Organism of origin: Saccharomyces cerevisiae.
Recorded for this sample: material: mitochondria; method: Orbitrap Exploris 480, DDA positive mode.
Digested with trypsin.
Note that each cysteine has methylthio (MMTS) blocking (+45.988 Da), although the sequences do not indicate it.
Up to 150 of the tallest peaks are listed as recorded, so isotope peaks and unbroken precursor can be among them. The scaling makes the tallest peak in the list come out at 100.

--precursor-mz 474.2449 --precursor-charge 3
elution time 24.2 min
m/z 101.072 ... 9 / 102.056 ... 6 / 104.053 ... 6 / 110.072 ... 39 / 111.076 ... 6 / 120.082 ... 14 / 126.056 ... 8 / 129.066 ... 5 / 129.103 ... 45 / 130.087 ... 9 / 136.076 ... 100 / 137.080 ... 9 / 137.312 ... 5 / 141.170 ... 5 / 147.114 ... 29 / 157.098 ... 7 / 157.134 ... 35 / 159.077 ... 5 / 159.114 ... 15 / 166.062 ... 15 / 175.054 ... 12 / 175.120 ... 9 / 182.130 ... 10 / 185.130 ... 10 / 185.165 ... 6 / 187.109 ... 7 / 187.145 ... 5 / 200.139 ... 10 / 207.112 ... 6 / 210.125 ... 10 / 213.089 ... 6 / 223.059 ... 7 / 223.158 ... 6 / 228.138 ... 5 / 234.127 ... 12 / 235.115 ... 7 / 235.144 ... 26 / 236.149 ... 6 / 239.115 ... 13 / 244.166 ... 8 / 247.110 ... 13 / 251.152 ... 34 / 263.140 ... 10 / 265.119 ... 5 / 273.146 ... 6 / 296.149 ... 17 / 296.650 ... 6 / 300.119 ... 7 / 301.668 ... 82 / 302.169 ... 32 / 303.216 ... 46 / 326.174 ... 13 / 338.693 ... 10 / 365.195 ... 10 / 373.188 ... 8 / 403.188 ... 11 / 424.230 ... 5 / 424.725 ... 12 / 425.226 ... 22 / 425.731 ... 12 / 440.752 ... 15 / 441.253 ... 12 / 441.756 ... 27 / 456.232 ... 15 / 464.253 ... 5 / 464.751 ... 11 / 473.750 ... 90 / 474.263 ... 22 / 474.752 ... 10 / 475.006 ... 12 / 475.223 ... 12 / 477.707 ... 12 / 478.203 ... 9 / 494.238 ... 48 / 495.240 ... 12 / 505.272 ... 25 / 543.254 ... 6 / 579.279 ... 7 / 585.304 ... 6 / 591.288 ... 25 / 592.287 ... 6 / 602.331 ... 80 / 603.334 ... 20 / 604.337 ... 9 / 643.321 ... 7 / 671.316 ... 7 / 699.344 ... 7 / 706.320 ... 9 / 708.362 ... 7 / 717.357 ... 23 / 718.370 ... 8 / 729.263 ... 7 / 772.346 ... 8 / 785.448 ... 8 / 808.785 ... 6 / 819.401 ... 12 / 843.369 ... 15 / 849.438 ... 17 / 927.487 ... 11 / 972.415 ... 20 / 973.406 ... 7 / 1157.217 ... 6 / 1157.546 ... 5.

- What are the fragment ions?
  - y5^2, 301.67
- y5, 602.33
- b4, 494.24
- y2, 303.22
- Imm-H, 110.07
- b2, 251.15
- y5^2+i, 302.17
- b5, 591.29
- y4, 505.27
- y6, 717.36
- y5+i, 603.33
- b5^2, 296.15
- PID internal, 326.17
- b4+i, 495.24
- b7, 819.40
- y8, 927.49
- b3, 365.20
- y1, 175.12
- HNEP internal, 478.20
- y5+2i, 604.34
- DPS internal, 300.12
- y6-H2O, 699.34
- b5^2+i, 296.65
- y5-NH3, 585.30
- b5+i, 592.29
- Imm-H+i, 111.08
- Imm-E, 102.06
- a2, 223.16
- y8^2, 464.25

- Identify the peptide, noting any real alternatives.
  1. IHNEPIDPSDKR | almost certain, 99%

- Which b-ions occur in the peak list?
  b2, b3, b4, b5 and b7.